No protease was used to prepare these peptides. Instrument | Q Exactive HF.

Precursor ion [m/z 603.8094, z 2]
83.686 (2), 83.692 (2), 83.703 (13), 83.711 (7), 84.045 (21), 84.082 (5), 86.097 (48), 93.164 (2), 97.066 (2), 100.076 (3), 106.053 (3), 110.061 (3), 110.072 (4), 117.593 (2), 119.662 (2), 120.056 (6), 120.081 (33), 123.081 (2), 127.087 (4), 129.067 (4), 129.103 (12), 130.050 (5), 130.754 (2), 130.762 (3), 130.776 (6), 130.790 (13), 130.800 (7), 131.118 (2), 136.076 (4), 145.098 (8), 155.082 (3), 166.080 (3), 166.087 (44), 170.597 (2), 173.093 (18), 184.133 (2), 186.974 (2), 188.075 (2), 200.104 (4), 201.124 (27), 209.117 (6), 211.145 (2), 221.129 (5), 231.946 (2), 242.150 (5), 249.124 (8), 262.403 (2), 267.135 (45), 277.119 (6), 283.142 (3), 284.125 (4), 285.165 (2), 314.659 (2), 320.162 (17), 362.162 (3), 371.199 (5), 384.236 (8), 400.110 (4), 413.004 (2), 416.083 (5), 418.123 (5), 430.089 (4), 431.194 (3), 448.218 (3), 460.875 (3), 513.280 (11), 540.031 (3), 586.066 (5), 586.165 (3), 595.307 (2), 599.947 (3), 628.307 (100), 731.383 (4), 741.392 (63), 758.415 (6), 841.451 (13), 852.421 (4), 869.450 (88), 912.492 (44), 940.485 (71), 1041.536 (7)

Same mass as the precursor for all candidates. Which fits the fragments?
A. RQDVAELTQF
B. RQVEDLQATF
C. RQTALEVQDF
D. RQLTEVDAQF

Best fit: B
Ion types: b and y; matched: 3 for A, 12 for B, 3 for C and 3 for D.

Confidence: 99%
Labelled peaks:
* 166.087 = y(1) +F
* 267.135 = y(2) +T
* 285.165 = b(2) +RQ
* 384.236 = b(3) +V
* 513.280 = b(4) +E
* 628.307 = b(5) +D
* 314.659 = b(5)++
* 741.392 = b(6) +L
* 371.199 = b(6)++
* 869.450 = b(7) +Q
* 940.485 = b(8) +A
* 1041.536 = b(9) +T
* 249.124 = y(2)-H2O
* 320.162 = y(3)-H2O
* 448.218 = y(4)-H2O
* 852.421 = b(7)-NH3
* 841.451 = a(7)
* 912.492 = a(8)
* 145.098 = int AT-CO
* 155.082 = int AT-H2O
* 173.093 = int AT
* 200.104 = int QA
* 242.150 = int LQ
* 84.045 = imm(E-H2O)
* 86.097 = imm(L/I)
* 120.081 = imm(F)